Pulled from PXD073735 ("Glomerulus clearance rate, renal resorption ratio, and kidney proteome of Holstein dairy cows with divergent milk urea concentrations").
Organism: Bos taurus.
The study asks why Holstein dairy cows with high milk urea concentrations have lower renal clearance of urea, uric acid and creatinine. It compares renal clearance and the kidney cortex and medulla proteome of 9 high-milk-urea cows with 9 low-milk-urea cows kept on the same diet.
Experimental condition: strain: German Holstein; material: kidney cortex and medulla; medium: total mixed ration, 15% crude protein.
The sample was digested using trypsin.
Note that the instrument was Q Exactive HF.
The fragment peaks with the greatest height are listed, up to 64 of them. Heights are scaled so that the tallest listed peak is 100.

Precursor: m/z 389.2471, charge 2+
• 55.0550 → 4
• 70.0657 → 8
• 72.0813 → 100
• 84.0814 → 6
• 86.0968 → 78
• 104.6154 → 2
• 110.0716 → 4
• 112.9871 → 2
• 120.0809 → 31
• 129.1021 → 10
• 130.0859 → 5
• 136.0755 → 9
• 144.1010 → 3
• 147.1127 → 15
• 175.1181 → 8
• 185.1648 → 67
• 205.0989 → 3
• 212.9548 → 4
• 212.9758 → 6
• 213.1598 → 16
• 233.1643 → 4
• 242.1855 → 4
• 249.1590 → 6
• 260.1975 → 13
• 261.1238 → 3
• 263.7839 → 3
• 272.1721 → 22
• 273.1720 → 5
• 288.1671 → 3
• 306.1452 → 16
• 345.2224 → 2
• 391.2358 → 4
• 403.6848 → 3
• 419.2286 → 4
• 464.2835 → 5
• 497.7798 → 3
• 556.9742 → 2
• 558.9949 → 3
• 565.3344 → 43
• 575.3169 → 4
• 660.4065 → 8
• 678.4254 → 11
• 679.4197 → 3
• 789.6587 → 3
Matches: {"VLTGFLK": "99%"}
Modified residues: none
Chemical formula: C38H64N8O9
Calculated monoisotopic mass: 776.4796 Da
Precursor mass error: +0.0 ppm
Explained intensity: 78%
Species: Bos taurus
Stretches of unproven order: G4-F5
Identified fragments:
72.0813	imm V
86.0968	imm L/I
185.1648	a2
565.3344	y5
120.0809	imm F
306.1452	int(TGF)
213.1598	b2
147.1127	y1
260.1975	y2
678.4254	y6
129.1021	y1-H2O
660.4065	y6-H2O
84.0814	imm K-NH3
130.0859	y1-NH3
464.2835	y4
242.1855	y2-H2O
419.2286	int(LTGF)
205.0989	int(GF)